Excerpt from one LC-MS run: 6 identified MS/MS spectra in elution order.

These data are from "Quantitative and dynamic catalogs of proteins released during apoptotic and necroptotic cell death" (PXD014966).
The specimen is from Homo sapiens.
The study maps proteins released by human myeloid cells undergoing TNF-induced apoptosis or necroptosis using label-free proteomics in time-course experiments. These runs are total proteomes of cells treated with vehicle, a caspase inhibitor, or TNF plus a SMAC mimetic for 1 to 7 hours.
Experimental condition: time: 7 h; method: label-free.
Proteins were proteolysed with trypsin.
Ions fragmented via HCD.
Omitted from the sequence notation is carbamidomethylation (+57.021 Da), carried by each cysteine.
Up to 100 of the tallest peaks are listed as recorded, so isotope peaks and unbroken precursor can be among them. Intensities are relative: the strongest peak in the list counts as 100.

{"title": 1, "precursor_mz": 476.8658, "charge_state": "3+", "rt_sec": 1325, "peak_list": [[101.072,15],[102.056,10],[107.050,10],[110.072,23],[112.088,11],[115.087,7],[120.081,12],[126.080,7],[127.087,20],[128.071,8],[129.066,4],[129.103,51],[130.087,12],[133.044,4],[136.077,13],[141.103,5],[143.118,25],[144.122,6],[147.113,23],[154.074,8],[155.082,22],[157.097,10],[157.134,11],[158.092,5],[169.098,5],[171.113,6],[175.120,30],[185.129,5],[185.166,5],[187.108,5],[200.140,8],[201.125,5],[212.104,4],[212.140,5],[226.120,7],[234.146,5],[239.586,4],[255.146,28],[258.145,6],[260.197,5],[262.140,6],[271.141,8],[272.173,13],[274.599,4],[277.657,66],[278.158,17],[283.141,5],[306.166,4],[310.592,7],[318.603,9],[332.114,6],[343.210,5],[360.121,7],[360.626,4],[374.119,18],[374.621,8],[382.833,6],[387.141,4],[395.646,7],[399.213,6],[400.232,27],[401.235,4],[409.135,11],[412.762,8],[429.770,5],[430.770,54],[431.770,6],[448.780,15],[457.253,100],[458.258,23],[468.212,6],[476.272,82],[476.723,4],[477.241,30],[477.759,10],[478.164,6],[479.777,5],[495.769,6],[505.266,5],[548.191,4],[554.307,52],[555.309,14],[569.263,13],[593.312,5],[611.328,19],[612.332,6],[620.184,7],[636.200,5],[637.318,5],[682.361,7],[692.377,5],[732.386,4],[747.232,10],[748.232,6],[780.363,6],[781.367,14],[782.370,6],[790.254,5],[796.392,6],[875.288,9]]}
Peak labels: 175.120 = y1 | 272.173 = y2 | 343.210 = y3 | 400.232 = y4 | 457.253 = y5 | 554.307 = y6 | 277.657 = y6 2+ | 611.328 = y7 | 306.166 = y7 2+ | 682.361 = y8 | 155.082 = b2 | 226.120 = b3 | 747.232 = b7 | 875.288 = b9 | 158.092 = y1-NH3 | 255.146 = y2-NH3 | 127.087 = a2 | 212.104 = int(GPG) | 283.141 = int(AGPG) | 101.072 = imm. Q | 112.088 = imm. R-NH3 | 278.158 = y6 2+ M+1 | 401.235 = y4 M+1 | 458.258 = y5 M+1 | 555.309 = y6 M+1 | 612.332 = y7 M+1 | 748.232 = b7 M+1
Best match: GPAPQDQAGPGGAPR with an iron(III) ion in place of three protons (+52.911 Da) (unlocalised)
Conf.: very likely

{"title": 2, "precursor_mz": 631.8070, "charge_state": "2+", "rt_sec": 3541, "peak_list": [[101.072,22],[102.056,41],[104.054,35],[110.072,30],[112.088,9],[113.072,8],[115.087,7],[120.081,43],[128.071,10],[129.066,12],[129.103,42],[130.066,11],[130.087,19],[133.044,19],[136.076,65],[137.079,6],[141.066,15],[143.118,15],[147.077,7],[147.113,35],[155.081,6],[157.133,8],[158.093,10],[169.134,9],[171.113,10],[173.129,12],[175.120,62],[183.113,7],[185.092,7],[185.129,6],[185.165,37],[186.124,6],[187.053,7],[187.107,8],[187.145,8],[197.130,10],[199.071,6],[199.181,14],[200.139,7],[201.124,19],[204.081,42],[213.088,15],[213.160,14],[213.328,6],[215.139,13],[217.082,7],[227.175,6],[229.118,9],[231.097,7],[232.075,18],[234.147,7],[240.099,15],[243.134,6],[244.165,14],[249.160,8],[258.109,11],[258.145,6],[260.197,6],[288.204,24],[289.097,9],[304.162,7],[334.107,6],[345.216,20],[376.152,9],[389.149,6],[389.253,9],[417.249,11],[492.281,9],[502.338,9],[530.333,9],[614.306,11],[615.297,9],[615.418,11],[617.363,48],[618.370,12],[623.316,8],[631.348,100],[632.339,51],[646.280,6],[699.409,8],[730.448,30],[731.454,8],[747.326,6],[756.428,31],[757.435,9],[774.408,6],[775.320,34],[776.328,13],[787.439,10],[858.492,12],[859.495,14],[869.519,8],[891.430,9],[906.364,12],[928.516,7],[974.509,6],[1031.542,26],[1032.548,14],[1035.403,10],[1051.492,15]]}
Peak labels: 175.120 = y1 | 288.204 = y2 | 389.253 = y3 | 502.338 = y4 | 615.418 = y5 | 730.448 = y6 | 859.495 = y7 | 974.509 = y8 | 1031.542 = y9 | 232.075 = b2 | 289.097 = b3 | 158.093 = y1-NH3 | 133.044 = a1 | 204.081 = a2 | 102.056 = imm. E | 112.088 = imm. R-NH3 | 731.454 = y6 M+1 | 1032.548 = y9 M+1
Best match: CAGN(deam)EDIITLR
Conf.: near certain
Share of listed intensity explained: 23%; Bonds covered: 9 of 10; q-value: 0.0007

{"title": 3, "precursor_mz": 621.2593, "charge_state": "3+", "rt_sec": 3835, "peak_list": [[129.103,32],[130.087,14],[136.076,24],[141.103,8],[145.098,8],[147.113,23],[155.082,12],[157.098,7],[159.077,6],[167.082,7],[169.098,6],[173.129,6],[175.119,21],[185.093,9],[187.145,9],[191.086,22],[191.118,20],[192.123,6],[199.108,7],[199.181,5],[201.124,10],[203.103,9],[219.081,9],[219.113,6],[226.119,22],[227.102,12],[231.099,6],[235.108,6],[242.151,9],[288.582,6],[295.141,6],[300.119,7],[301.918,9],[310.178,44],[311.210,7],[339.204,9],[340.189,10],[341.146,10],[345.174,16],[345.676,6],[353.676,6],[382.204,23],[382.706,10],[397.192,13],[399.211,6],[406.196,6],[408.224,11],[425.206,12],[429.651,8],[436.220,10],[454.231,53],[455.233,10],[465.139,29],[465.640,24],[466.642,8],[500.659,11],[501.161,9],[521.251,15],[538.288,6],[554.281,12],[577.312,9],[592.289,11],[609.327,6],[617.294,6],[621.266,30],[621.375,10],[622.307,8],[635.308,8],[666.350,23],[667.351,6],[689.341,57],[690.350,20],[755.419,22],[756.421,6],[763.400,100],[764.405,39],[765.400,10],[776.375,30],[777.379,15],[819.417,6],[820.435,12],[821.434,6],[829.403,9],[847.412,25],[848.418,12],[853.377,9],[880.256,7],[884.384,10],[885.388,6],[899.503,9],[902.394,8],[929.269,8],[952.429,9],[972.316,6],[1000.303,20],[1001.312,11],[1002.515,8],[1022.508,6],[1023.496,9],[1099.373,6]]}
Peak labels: 147.113 = y1 | 310.178 = y2 | 425.206 = y3 | 538.288 = y4 | 609.327 = y5 | 666.350 = y6 | 763.400 = y7 | 382.204 = y7 2+ | 219.081 = b2 | 929.269 = b8 | 1000.303 = b9 | 1099.373 = b10 | 129.103 = y1-H2O | 130.087 = y1-NH3 | 155.082 = b2-CH4SO | 191.086 = a2 | 972.316 = a9 | 621.266 = precursor 3+ | 226.119 = int(PGA) | 242.151 = int(GAL) | 339.204 = int(PGAL) | 454.231 = int(PGALD) | 617.294 = int(PGALDY) | 136.076 = imm. Y | 382.706 = y7 2+ M+1 | 455.233 = int(PGALD) M+1 | 667.351 = y6 M+1 | 764.405 = y7 M+1 | 1001.312 = b9 M+1
Best match: M(ox)APYQGPDAVPGALDYK with an iron(III) ion in place of three protons (+52.911 Da); the site is not settled
Conf.: very likely

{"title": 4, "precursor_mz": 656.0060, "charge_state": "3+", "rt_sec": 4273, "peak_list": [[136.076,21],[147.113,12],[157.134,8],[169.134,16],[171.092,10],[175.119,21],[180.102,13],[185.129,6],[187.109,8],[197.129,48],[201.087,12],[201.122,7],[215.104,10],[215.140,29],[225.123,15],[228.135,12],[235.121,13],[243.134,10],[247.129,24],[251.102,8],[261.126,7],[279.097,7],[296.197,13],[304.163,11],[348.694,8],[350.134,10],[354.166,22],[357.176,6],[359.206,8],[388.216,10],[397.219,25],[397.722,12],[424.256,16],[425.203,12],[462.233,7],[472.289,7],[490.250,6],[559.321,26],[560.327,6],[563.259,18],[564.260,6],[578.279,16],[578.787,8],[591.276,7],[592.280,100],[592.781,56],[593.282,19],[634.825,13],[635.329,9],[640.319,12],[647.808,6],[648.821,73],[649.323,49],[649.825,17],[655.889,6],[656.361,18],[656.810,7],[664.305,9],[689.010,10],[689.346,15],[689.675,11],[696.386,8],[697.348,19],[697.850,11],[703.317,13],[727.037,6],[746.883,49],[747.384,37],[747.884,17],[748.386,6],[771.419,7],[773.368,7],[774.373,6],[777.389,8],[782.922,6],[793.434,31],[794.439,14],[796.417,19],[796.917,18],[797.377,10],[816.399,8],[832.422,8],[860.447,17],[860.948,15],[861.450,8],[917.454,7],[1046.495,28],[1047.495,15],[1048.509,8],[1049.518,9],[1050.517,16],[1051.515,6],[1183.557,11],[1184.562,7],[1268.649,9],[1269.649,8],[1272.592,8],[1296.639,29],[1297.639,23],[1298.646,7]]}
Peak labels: 247.129 = y2 | 563.259 = b4 | 664.305 = b5 | 917.454 = b8 | 1046.495 = b9 | 1183.557 = b10 | 592.280 = b10 2+ | 1296.639 = b11 | 648.821 = b11 2+ | 697.348 = b12 2+ | 746.883 = b13 2+ | 796.417 = b14 2+ | 860.447 = b15 2+ | 357.176 = y3-H2O | 1268.649 = a11 | 296.197 = int(PVV) | 424.256 = int(PVVQ) | 136.076 = imm. Y | 564.260 = b4 M+1 | 592.781 = b10 2+ M+1 | 593.282 = b10 2+ M+2 | 649.323 = b11 2+ M+1 | 649.825 = b11 2+ M+2 | 697.850 = b12 2+ M+1 | 747.384 = b13 2+ M+1 | 747.884 = b13 2+ M+2 | 748.386 = b13 2+ M+3 | 796.917 = b14 2+ M+1 | 860.948 = b15 2+ M+1 | 861.450 = b15 2+ M+2 | 1047.495 = b9 M+1 | 1184.562 = b10 M+1 | 1269.649 = a11 M+1 | 1297.639 = b11 M+1 | 1298.646 = b11 M+2
Best match: RYQDTPGVEHIPVVQID
Conf.: near certain
Share of listed intensity explained: 51%; Bonds covered: 10 of 16; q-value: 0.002; Cleavage: one end was not made by the enzyme

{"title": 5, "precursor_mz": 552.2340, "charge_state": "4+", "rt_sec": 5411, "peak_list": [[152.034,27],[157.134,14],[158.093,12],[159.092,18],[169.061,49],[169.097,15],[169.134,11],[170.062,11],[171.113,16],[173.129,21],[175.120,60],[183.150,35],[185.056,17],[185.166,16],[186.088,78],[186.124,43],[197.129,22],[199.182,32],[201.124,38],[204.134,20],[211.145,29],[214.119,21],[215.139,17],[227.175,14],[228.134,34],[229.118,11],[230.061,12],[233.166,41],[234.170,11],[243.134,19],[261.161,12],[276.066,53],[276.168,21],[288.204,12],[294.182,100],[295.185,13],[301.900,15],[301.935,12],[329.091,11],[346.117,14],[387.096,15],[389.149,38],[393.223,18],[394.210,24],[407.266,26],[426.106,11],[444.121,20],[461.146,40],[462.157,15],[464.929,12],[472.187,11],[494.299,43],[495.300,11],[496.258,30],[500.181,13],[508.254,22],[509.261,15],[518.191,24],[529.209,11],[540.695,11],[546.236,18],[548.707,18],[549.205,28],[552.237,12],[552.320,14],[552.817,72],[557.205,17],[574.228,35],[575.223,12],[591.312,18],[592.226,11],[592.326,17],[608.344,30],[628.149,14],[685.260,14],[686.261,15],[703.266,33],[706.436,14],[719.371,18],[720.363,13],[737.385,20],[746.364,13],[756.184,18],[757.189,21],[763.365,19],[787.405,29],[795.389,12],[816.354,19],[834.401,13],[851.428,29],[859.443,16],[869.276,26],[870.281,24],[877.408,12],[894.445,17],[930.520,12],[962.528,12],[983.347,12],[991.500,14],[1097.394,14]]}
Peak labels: 294.182 = y2 | 407.266 = y3 | 204.134 = y3 2+ | 494.299 = y4 | 608.344 = y5 | 737.385 = y6 | 851.428 = y7 | 186.088 = b2 | 346.117 = b3 | 461.146 = b4 | 574.228 = b5 | 756.184 = b6 | 869.276 = b7 | 591.312 = y5-NH3 | 719.371 = y6-H2O | 720.363 = y6-NH3 | 834.401 = y7-NH3 | 169.061 = b2-NH3 | 329.091 = b3-NH3 | 444.121 = b4-NH3 | 557.205 = b5-NH3 | 158.093 = a2 | 546.236 = a5 | 552.237 = precursor 4+ | 389.149 = int(CDL) | 295.185 = y2 M+1 | 495.300 = y4 M+1 | 870.281 = b7 M+1
Best match: GQCDLELINVCNENSLFK with an iron(III) ion in place of three protons (+52.911 Da) (unlocalised)
Conf.: very likely

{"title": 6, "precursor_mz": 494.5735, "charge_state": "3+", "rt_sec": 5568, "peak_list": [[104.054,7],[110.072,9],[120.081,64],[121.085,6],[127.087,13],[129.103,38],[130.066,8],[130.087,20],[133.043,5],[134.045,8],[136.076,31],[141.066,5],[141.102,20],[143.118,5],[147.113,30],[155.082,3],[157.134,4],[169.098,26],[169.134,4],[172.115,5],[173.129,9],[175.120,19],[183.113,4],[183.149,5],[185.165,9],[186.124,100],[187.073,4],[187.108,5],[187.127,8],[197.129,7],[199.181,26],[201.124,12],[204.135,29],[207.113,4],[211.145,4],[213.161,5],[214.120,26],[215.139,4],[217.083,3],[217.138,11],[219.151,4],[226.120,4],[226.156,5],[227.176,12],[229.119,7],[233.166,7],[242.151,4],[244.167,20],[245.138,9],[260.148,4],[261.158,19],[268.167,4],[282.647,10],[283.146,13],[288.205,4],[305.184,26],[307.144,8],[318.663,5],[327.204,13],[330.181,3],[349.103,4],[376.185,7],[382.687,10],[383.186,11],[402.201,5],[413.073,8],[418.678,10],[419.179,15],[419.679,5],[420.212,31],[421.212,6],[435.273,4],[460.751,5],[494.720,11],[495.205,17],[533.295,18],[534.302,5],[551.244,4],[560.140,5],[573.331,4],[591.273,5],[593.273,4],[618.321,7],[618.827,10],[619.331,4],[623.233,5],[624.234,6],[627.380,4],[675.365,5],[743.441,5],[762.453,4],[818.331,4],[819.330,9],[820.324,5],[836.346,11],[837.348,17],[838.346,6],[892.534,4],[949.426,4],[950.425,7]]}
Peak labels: 147.113 = y1 | 204.135 = y2 | 305.184 = y3 | 420.212 = y4 | 533.295 = y5 | 214.120 = b2 | 327.204 = b3 | 836.346 = b7 | 949.426 = b8 | 129.103 = y1-H2O | 130.087 = y1-NH3 | 187.108 = y2-NH3 | 402.201 = y4-H2O | 818.331 = b7-H2O | 186.124 = a2 | 187.127 = a2 M+1 | 421.212 = y4 M+1 | 534.302 = y5 M+1
Best match: NVLIVEDIIDTGK, carrying an iron(III) ion in place of three protons (+52.911 Da) at an undetermined site
Conf.: very likely